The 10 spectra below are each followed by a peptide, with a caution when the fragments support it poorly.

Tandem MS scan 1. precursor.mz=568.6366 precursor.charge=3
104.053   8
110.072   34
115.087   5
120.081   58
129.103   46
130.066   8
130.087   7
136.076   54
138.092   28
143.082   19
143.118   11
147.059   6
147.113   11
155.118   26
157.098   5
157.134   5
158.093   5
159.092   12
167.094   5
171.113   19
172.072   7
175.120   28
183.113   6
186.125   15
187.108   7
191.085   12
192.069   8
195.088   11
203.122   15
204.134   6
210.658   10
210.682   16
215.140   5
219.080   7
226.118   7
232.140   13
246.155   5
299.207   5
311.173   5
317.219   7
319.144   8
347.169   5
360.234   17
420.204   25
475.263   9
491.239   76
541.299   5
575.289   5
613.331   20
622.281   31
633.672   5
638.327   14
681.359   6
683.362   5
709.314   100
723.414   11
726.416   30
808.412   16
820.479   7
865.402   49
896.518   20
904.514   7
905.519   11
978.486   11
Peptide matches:
* GKLGAN[+0.9840]AILGVSMAC[+71.0371]AR (strong, 85%)
Labelled peaks: 104.053 = immonium M | 129.103 = int GV-CO | 143.118 = int LG-CO | 157.098 = int GV | 158.093 = y1-NH3 | 171.113 = int LG | 175.120 = y1 | 186.125 = b2 | 187.108 = int VS | 191.085 = int SM-CO | 219.080 = int SM | 246.155 = y2 | 299.207 = b3 | 420.204 = y3 | 491.239 = y4 | 613.331 = b7 | 622.281 = y5 | 709.314 = y6 | 726.416 = b8 | 865.402 = y8 | 896.518 = b10 | 978.486 = y9

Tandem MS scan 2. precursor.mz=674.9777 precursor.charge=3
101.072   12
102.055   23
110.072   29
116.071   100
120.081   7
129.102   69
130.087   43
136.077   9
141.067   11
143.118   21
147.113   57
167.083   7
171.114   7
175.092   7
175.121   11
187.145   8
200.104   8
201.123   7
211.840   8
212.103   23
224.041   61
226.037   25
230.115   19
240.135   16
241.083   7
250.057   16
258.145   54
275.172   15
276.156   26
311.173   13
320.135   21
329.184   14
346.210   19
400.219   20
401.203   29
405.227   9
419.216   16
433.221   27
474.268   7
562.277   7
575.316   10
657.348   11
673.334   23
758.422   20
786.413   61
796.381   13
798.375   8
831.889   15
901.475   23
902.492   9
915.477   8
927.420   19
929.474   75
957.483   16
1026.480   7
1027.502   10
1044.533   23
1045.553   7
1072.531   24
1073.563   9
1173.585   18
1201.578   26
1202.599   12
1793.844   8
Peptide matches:
* GTAMAYDQIDGAPEERE[Methyl]R (very weak, 10%)
* GTAMAYDQIDGAPE[Methyl]ERER (very weak, 10%)
* GTAMAYDQIDGAPEE[Methyl]RER (very weak, 10%)
* GTAMAYDQIDGAPEER[Methyl]ER (very weak, 5%)
The site of the modification is ambiguous.
Labelled peaks for the first candidate: 101.072 = immonium Q | 102.055 = immonium E | 136.077 = immonium Y | 141.067 = b2-H2O | 175.121 = y1 | 212.103 = b3-H2O | 230.115 = b3 | 796.381 = y13++ | 831.889 = y14++ | 957.483 = y8 | 1072.531 = y9 | 1793.844 = y15

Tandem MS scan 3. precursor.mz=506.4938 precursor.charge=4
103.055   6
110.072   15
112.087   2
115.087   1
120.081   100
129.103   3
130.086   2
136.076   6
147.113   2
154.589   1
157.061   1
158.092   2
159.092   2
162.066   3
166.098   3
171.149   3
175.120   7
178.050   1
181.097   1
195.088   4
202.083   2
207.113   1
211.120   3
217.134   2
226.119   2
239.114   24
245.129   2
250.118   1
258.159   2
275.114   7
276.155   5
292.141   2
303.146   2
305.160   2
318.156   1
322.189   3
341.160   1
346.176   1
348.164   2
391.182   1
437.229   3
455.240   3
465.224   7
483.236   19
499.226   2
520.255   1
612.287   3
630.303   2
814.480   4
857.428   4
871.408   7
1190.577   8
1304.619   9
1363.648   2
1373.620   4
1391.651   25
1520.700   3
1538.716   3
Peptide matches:
* HTPFFSNYRP[Oxidation]QFYFR (very weak, 25%)
Labelled peaks: 110.072 = immonium H | 112.087 = immonium R-NH3 | 120.081 = immonium F | 136.076 = immonium Y | 158.092 = y1-NH3 | 175.120 = y1 | 202.083 = int SN | 211.120 = a2 | 217.134 = int PF-CO | 239.114 = b2 | 245.129 = int PF | 305.160 = y2-NH3 | 318.156 = b3-H2O | 322.189 = y2 | 346.176 = int TPF | 455.240 = a4 | 465.224 = y10+++ | 483.236 = b4 | 612.287 = b5-H2O | 630.303 = b5 | 1363.648 = a11 | 1391.651 = b11 | 1520.700 = b12-H2O | 1538.716 = b12

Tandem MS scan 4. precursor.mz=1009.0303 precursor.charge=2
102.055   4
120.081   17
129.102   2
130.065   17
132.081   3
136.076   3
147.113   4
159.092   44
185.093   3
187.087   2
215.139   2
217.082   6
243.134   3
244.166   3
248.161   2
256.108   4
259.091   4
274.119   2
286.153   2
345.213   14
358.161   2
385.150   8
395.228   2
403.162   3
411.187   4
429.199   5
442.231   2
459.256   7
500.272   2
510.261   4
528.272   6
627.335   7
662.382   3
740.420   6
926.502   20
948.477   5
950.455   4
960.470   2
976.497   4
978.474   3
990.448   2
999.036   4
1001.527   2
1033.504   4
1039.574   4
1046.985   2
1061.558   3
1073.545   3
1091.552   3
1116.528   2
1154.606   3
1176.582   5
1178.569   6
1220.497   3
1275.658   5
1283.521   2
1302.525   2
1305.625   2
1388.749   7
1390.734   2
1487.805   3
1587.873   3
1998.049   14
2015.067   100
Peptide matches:
* ELADVVLVDIPQLENPTK with an aluminium ion in place of three protons (+23.958 Da); the site is not settled (strong, 90%)
Labelled peaks: 102.055 = a1 | 129.102 = y1-H2O | 147.113 = y1 | 215.139 = a2 | 243.134 = b2 | 248.161 = y2 | 345.213 = y3 | 411.187 = b4-H2O | 429.199 = b4 | 442.231 = y4-NH3 | 459.256 = y4 | 500.272 = a5 | 510.261 = b5-H2O | 528.272 = b5 | 627.335 = b6 | 740.420 = b7 | 926.502 = y8 | 960.470 = b9-H2O | 978.474 = b9 | 1039.574 = y9 | 1073.545 = b10-H2O | 1091.552 = b10 | 1178.569 = y10

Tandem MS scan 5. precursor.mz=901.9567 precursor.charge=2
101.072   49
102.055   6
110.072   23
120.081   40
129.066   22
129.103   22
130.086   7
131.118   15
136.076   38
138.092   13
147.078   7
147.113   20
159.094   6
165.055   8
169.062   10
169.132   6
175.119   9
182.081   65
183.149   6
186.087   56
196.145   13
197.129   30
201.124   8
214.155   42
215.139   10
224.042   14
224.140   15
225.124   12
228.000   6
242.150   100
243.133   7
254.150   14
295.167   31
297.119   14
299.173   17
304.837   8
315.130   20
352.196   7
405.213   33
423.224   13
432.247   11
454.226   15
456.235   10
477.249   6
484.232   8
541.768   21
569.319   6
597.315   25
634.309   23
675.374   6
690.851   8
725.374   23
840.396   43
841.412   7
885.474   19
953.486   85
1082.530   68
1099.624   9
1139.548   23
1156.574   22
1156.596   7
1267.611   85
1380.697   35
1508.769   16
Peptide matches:
* AGFAHLQDLEGQIQIY (very strong, 99%)
Peptide ends: one end was not made by the enzyme
Labelled peaks: 101.072 = a2 | 102.055 = immonium E | 110.072 = immonium H | 120.081 = immonium F | 129.066 = b2 | 136.076 = immonium Y | 182.081 = y1 | 186.087 = int GQ | 214.155 = int LQ-CO | 215.139 = int LE-CO | 225.124 = int LE-H2O | 242.150 = int LQ | 243.133 = int LE | 295.167 = y2 | 297.119 = int EGQ-H2O | 299.173 = int GQI | 315.130 = int EGQ | 405.213 = y3-H2O | 423.224 = y3 | 456.235 = a5 | 477.249 = b9++ | 484.232 = b5 | 541.768 = b10++ | 569.319 = a6 | 597.315 = b6 | 634.309 = b12++ | 690.851 = b13++ | 725.374 = b7 | 840.396 = b8 | 953.486 = b9 | 1082.530 = b10 | 1139.548 = b11 | 1267.611 = b12 | 1380.697 = b13 | 1508.769 = b14

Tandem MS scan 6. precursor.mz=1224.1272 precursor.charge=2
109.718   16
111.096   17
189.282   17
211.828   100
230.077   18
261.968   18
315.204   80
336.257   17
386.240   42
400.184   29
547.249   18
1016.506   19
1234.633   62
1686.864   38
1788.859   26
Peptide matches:
* GLNDFLTGPNAIAFSTEDVVAPAK (strong, 90%)
Peptide ends: one end was not made by the enzyme
Labelled peaks: 230.077 = int ND | 315.204 = y3 | 386.240 = y4 | 400.184 = b4 | 547.249 = b5 | 1234.633 = y12 | 1686.864 = y17

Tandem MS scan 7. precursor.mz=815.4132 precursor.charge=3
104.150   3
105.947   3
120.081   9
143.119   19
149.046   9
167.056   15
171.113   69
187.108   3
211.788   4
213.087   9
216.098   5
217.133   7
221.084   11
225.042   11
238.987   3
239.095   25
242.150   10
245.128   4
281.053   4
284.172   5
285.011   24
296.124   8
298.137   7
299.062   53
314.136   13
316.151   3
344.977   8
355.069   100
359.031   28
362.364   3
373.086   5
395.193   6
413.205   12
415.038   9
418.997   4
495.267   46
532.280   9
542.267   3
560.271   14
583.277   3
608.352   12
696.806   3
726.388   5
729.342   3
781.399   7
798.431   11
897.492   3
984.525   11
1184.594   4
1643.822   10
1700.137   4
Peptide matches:
* VAAPDTVFPFSQAESVW[Trp->Kynurenin]LPNHK (weak, 40%)
Labelled peaks: 120.081 = immonium F | 143.119 = a2 | 171.113 = b2 | 242.150 = b3 | 284.172 = y2 | 296.124 = int PDT-H2O | 298.137 = int DTV-H2O | 314.136 = int PDT | 316.151 = int DTV | 413.205 = int PDTV | 495.267 = y4 | 560.271 = int PDTVF | 608.352 = y5 | 781.399 = y6-NH3 | 798.431 = y6 | 897.492 = y7 | 984.525 = y8 | 1184.594 = y10 | 1643.822 = y14

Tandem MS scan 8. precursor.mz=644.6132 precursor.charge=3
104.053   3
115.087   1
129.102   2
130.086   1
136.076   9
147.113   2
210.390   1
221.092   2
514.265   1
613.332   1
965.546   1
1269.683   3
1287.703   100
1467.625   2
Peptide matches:
* YGMIYVDRDNEGN[Ammonia-loss]GSMK (very weak, 20%)
* YGMIYVDRDN[Ammonia-loss]EGNGSMK (very weak, 15%)
The site of the modification is ambiguous.
Labelled peaks for the first candidate: 104.053 = immonium M | 129.102 = y1-H2O | 130.086 = y1-NH3 | 136.076 = immonium Y | 147.113 = y1 | 221.092 = b2 | 1467.625 = y13

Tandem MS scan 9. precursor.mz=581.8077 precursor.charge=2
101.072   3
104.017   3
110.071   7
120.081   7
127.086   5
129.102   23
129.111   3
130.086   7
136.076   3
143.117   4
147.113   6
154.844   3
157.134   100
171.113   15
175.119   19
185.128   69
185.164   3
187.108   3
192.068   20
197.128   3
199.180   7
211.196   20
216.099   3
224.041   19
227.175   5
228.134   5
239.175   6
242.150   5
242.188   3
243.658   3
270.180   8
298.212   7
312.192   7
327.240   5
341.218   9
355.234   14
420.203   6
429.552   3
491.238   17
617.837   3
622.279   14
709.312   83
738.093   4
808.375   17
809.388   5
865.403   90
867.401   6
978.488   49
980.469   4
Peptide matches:
* AILGVSMAC[+71.0371]AR (strong, 90%)
Labelled peaks: 143.117 = int LG-CO | 157.134 = a2 | 171.113 = int LG | 175.119 = y1 | 185.128 = b2 | 187.108 = int VS | 199.180 = int IL-CO | 227.175 = int IL | 270.180 = int LGV | 298.212 = b3 | 327.240 = a4 | 355.234 = b4 | 420.203 = y3 | 491.238 = y4 | 622.279 = y5 | 709.312 = y6 | 808.375 = y7 | 865.403 = y8 | 978.488 = y9

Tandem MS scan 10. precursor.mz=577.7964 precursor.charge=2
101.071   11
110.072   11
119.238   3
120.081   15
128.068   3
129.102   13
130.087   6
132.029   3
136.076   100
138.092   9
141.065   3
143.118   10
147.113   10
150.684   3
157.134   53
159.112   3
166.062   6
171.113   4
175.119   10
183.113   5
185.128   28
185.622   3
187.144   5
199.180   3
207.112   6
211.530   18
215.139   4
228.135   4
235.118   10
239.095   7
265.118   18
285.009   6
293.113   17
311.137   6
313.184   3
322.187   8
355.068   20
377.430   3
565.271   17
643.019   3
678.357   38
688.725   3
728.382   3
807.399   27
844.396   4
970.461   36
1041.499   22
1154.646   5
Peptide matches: unidentified

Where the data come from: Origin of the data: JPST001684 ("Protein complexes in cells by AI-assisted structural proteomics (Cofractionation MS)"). The sample under study is from Bacillus subtilis subsp. subtilis str. 168. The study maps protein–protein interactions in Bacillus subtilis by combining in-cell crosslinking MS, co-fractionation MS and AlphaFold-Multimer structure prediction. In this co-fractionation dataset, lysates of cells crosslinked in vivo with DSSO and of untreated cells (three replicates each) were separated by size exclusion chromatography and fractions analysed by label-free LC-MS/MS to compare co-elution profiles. Proteolytic enzyme: trypsin. Acquired on Q Exactive.